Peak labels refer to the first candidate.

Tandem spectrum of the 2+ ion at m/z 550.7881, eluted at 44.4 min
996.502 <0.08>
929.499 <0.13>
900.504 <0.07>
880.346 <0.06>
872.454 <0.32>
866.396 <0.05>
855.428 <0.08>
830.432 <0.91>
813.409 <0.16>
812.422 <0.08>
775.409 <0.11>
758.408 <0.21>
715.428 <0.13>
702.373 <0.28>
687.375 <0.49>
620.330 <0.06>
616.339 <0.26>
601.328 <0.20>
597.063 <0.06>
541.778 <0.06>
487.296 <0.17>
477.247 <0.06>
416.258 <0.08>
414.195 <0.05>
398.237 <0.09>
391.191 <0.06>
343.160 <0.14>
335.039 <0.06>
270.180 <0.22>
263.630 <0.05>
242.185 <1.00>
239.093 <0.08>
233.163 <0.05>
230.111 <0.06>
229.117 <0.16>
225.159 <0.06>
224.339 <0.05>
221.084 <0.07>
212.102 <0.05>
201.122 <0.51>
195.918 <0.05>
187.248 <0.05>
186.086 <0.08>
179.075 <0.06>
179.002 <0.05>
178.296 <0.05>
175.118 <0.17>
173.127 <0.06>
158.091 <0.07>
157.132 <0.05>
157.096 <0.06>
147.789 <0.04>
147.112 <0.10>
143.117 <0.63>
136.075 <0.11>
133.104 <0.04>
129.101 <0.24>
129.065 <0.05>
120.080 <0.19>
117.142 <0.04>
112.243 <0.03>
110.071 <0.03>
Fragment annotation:
* 175.12 = y1
* 416.26 = y3
* 487.30 = y4
* 616.34 = y5
* 687.38 = y6
* 758.41 = y7
* 872.45 = y8
* 229.12 = b2
* 343.16 = b3
* 414.20 = b4
* 158.09 = y1-NH3
* 855.43 = y8-NH3
* 201.12 = a2
* 541.78 = precursor-H2O²⁺
Proposed peptide: DLNAAEALQR, high
PTMs: none; Monoisotopic mass: 1099.5622 Da; Explained intensity: 30%; Cleavages seen: 7 of 9; Source protein: Spectrin beta chain, non-erythrocytic 2 (SPTBN2, O15020); Residues: 1831-1840; Observed mass: 1099.562 Da

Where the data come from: Source organism: Homo sapiens. Proteolytic enzyme: trypsin. Spectra were recorded on Orbitrap Fusion Lumos using HCD fragmentation.